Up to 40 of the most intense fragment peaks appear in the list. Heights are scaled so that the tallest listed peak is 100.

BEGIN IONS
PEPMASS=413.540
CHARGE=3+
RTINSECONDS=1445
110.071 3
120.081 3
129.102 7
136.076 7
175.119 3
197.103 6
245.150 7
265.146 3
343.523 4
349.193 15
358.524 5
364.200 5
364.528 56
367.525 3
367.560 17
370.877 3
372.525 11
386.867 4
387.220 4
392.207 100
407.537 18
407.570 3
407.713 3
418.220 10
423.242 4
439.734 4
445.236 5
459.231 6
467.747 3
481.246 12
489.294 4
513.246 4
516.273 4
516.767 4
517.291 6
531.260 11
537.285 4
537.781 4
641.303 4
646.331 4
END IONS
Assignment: GRFGVERDRM[Oxidation]
Match confidence: 99%
Chemical formula: C50H83N19O16S; Calculated monoisotopic mass: 1237.5986 Da; Species: Homo sapiens; Precursor neutral mass: 1237.598 Da
Labelled peaks: 120.081 (F immonium); 197.103 (b2-NH3); 392.207 (prec-CH4SO+++); 407.537 (prec-H2O+++); 418.220 (b4); 459.231 (b8++); 481.246 (y8-CH4SO++); 489.294 (a5); 513.246 (y8++); 517.291 (b5); 537.285 (b9++); 646.331 (b6)

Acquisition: Derived from Homo sapiens. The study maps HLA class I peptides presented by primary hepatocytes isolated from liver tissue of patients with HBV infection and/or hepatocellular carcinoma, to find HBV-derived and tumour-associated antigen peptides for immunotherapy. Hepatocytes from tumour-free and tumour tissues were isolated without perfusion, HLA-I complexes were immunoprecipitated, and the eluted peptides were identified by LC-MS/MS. The sample: extract: HLA-I bound peptides (immunoprecipitation). The peptides were not produced by a protease digestion step. Mass spectrometer: Orbitrap Fusion Lumos. Fragmentation method: HCD.